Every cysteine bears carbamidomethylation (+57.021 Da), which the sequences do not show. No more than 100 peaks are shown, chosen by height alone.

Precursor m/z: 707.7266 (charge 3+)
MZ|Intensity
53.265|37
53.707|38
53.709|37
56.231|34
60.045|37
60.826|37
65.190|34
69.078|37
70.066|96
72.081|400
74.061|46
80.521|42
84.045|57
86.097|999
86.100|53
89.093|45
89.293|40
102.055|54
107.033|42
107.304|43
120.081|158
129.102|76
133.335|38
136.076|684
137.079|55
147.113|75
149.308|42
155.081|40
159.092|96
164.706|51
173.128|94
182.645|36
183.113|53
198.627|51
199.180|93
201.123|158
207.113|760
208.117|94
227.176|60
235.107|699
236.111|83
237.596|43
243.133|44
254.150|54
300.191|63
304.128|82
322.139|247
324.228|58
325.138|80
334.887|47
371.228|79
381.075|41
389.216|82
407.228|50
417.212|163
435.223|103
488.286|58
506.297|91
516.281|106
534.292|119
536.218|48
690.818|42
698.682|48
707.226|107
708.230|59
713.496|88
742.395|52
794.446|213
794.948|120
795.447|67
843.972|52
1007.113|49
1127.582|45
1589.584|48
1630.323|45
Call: YASLVPILLDHLTNSTHVK [0.90]
Monoisotopic mass: 2120.1630 Da | Error: -2.4 ppm | Matched intensity: 74% | Cleavages seen: 5 of 18 | Protein match: Probable acetate kinase (CNAG_06432, J9W3A6) | Residues: 72-90
Assigned peaks:
147.113 → y1 +K
74.061 → y1^2+
794.446 → y14^2+
843.972 → y15^2+ +V
235.107 → b2 +YA
322.139 → b3 +S
435.223 → b4 +L
534.292 → b5 +V
129.102 → y1-H2O
304.128 → b3-H2O
417.212 → b4-H2O
516.281 → b5-H2O
207.113 → a2
407.228 → a4
506.297 → a5
173.128 → internal SL-CO
183.113 → internal SL-H2O
199.180 → internal IL-CO
201.123 → internal SL
227.176 → internal IL
300.191 → internal SLV
324.228 → internal PIL
371.228 → internal ASLV
60.045 → immonium S
70.066 → immonium P
72.081 → immonium V
86.097 → immonium L/I
136.076 → immonium Y
137.079 → immonium Y 13C
208.117 → a2 13C
236.111 → b2 13C
794.948 → y14^2+ 13C
795.447 → y14^2+ 13C2

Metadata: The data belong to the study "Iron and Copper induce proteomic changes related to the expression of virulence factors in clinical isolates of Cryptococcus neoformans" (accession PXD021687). The sample was sourced from Cryptococcus neoformans VNI. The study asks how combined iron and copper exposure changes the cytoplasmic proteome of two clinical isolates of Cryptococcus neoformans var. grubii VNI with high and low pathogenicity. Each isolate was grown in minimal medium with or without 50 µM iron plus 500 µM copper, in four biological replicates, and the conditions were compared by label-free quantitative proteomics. Sample details: strain: clinical isolate 2807 (VNI); material: cytoplasmic protein extract of yeast cells; medium: minimal medium. Protease: trypsin. Instrument used: Q Exactive HF.